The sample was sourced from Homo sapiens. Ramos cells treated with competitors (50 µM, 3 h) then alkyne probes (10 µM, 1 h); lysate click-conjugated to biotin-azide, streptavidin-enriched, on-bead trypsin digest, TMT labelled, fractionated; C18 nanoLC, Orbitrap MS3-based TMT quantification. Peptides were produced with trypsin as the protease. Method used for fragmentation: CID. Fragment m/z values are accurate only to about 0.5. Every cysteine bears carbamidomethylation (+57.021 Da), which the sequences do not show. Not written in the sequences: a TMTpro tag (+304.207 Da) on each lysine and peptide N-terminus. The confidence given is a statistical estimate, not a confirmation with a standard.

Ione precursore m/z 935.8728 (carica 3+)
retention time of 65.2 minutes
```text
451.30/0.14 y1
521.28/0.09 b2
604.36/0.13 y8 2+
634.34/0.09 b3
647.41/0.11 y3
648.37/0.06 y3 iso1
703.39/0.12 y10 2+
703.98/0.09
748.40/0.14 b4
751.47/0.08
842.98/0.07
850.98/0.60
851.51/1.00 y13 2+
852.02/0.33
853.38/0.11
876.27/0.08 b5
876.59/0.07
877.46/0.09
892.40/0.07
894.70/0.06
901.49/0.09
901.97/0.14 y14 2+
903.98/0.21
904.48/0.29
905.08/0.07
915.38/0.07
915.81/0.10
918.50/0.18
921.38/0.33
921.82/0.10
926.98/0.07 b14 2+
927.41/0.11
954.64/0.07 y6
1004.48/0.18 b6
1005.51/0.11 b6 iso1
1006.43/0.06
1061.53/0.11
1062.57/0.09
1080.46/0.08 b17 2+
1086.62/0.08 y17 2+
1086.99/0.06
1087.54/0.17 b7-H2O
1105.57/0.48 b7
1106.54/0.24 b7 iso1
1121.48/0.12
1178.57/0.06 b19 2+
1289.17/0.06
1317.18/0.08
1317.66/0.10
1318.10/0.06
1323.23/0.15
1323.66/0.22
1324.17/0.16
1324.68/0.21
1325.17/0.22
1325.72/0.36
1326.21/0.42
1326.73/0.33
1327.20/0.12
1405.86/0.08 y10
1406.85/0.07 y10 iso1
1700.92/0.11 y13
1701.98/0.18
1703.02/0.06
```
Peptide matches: {"SEINQQTPPTPTPRPPLPVK": "confident"}
Molecular formula: C114[13C]14H211N29[15N]4O36 | Calculated mass: 2804.6046 Da | Cleavages seen: 11 of 19 | Protein's organism: Homo sapiens | Precursor neutral mass: 2804.597 Da